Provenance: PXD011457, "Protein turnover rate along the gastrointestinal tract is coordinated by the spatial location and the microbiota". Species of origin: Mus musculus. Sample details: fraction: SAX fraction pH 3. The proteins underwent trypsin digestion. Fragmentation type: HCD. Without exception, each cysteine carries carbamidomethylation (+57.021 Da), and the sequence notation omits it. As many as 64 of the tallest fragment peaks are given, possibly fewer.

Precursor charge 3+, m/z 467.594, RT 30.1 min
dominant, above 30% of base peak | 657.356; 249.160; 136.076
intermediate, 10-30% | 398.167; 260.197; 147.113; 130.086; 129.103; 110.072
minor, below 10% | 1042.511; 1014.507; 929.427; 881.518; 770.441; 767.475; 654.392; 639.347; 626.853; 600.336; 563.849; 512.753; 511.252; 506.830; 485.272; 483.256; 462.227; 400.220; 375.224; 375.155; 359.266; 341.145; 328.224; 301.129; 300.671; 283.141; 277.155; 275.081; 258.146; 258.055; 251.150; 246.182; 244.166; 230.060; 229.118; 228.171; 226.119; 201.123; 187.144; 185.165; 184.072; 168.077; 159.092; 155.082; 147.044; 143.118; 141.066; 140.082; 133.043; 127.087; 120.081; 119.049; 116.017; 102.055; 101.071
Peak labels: {"147.113": "y(1)", "246.182": "y(2)", "359.266": "y(3)", "506.830": "y(9)++", "563.849": "y(10)++", "275.081": "b(2)", "929.427": "b(8)", "1042.511": "b(9)", "129.103": "y(1)-H2O", "130.086": "y(1)-NH3", "228.171": "y(2)-H2O", "328.224": "y(6)-NH3++", "258.055": "b(2)-NH3", "512.753": "b(9)-H2O++", "133.043": "a(1)"}
Match: CNNPRSVTLLVK (confident)
Modifications: only the fixed ones
Monoisotopic mass: 1399.7606 Da
Matched intensity: 22%
Bond coverage: 6 of 11
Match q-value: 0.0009
Precursor neutral mass: 1399.760 Da
Another precursor seems to contribute: YLGPQDLK (2+, m/z 467.26): y(2) 260.197, b(2) 277.155, y(3) 375.224, y(5) 600.336, y(6) 657.356, y(7) 770.441